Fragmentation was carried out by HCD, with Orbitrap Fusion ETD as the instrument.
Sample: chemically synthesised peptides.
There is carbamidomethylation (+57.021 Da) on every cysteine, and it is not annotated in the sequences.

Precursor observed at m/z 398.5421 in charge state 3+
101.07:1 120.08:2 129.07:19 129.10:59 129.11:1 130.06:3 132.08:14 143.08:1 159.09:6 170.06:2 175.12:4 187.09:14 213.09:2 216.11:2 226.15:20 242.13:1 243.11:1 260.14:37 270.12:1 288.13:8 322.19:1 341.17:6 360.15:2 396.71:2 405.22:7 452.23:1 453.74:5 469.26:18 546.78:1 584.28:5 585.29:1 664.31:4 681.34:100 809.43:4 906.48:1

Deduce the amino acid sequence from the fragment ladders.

The precursor's neutral mass is 1192.604 Da, given m/z 398.5421 and charge 3+.

Take water plus a proton (19.018) as the start and read the y series from the C-terminus:
y1 175.12: +156.10 = R
y2 322.19: +147.07 = F
y3 469.26: +147.07 = F
y4 584.28: +115.02 = D
y5 681.34: +97.06 = P
y6 809.43: +128.09 = K
y7 906.48: +97.05 = P
MH+ exceeds the last y ion by 287.13, corresponding to perhaps M + R, or T + W (order unknown)

From these steps alone: [287.13]PKPDFFR.

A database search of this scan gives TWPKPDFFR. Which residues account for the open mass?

TW weighs 287.127, for the gap of 287.13.
Calculated mass 1192.603 Da; observed 1192.604 Da.

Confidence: 99%
Peak labels:
  120.08 imm F
  129.11 imm R
  159.09 imm W
  175.12 y1+
  213.09 PD internal
  226.15 PK internal
  260.14 a2+
  270.12 b2-H2O+
  288.13 b2+
  322.19 y2+
  341.17 y5++
  360.15 PDF internal
  396.71 y6-NH3++
  405.22 y6++
  452.23 y3-NH3+
  453.74 y7++
  469.26 y3+
  546.78 y8++
  584.28 y4+
  585.29 y4+ isotope
  664.31 y5-NH3+
  681.34 y5+
  809.43 y6+
  906.48 y7+